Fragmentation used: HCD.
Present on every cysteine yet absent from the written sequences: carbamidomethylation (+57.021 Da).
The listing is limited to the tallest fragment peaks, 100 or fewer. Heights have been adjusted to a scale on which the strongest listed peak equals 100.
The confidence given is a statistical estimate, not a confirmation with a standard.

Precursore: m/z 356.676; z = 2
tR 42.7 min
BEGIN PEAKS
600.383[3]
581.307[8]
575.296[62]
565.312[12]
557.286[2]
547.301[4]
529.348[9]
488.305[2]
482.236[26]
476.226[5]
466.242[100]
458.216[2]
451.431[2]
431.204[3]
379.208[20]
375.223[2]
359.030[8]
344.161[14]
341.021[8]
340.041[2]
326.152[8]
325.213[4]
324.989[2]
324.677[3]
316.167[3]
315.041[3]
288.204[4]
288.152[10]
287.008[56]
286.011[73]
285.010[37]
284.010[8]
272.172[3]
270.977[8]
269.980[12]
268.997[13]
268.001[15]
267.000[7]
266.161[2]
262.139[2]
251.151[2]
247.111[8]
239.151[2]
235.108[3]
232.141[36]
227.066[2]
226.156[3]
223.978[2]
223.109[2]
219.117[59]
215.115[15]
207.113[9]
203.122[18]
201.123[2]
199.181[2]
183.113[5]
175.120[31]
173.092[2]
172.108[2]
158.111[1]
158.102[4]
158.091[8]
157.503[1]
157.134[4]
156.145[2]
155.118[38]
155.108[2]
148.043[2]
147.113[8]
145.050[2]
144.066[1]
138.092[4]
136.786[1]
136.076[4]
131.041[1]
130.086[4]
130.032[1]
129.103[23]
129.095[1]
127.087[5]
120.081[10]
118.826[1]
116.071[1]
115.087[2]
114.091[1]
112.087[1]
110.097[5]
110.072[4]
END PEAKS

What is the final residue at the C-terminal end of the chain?
Arginine, symbol R.

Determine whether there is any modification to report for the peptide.
Yes: oxidation on M1.

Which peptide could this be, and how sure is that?
M(ox)VSFGR
Posterior probability: 99%

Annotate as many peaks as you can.
466.24 [y4], 219.12 [a2], 232.14 [y2], 175.12 [y1], 379.21 [y3], 215.12 [y2-NH3], 565.31 [y5], 120.08 [F immonium], 158.09 [y1-NH3], 247.11 [b2], 183.11 [b2-CH4SO], 547.30 [y5-H2O], 324.68 [precursor-CH4SO++], 112.09 [R-NH3 immonium]

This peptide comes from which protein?
Protein SHQ1 homolog (SHQ1, Q6PI26), residues 321 to 326 (shared; other genes: 1).

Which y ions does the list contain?
y1, y2, y3, y4 and y5.